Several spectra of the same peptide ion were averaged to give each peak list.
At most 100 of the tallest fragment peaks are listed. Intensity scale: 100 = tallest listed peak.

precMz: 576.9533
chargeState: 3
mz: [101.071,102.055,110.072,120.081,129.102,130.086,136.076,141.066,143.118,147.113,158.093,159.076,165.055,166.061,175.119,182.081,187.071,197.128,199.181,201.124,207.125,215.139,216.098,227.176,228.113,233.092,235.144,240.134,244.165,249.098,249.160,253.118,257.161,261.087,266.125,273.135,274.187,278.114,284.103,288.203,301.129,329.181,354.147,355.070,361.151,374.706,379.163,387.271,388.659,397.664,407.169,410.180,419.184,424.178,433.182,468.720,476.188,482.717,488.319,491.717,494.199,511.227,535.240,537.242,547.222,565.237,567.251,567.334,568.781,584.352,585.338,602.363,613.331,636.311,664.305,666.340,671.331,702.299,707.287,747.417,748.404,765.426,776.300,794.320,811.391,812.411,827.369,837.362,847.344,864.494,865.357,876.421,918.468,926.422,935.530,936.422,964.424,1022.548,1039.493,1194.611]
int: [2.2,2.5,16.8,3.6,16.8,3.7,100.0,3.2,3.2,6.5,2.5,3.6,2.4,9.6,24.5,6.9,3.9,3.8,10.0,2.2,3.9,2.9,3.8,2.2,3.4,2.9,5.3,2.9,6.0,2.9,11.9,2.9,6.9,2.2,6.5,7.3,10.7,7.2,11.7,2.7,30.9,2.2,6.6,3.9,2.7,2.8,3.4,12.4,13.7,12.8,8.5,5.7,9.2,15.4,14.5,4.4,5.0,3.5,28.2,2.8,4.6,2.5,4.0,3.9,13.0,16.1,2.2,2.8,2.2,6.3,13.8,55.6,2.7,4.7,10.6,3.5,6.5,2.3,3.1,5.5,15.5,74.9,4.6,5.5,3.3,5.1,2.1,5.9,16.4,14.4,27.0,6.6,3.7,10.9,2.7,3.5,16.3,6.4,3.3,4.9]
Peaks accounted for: 110.072: immonium H | 136.076: immonium Y | 141.066: internal SA-H2O | 158.093: y(1)-NH3 | 159.076: internal SA | 175.119: y(1) | 197.128: internal TI-H2O | 215.139: internal TI | 216.098: internal NT | 257.161: y(2)-NH3 | 273.135: a(2) | 274.187: y(2) | 278.114: internal YN | 301.129: b(2) | 329.181: internal NTI | 354.147: b(6) 2+ | 361.151: internal YNT-H2O | 374.706: y(6)-NH3 2+ | 379.163: internal YNT | 387.271: y(3) | 388.659: b(7)-H2O 2+ | 397.664: b(7) 2+ | 407.169: internal PHGD | 424.178: b(8)-H2O 2+ | 433.182: b(8) 2+ | 482.717: b(9) 2+ | 488.319: y(4) | 494.199: internal PHGDS | 535.240: b(4) | 565.237: internal PHGDSA | 584.352: y(5)-H2O | 585.338: y(5)-NH3 | 602.363: y(5) | 666.340: y(12) 2+ | 707.287: b(6) | 747.417: y(6)-H2O | 748.404: y(6)-NH3 | 765.426: y(6) | 794.320: b(7) | 837.362: a(8) | 847.344: b(8)-H2O | 864.494: y(7) | 865.357: b(8) | 935.530: y(8) | 936.422: a(9) | 964.424: b(9) | 1194.611: y(11)
Peptide call: YHPHGDSAVYNTIVR
P(correct): 99%
Chemical formula: C77H113N23O23 | Theoretical neutral mass: 1727.8380 Da | Matched intensity: 71%

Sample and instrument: The sample originates from Escherichia coli. For these spectra the fragmentation method was HCD.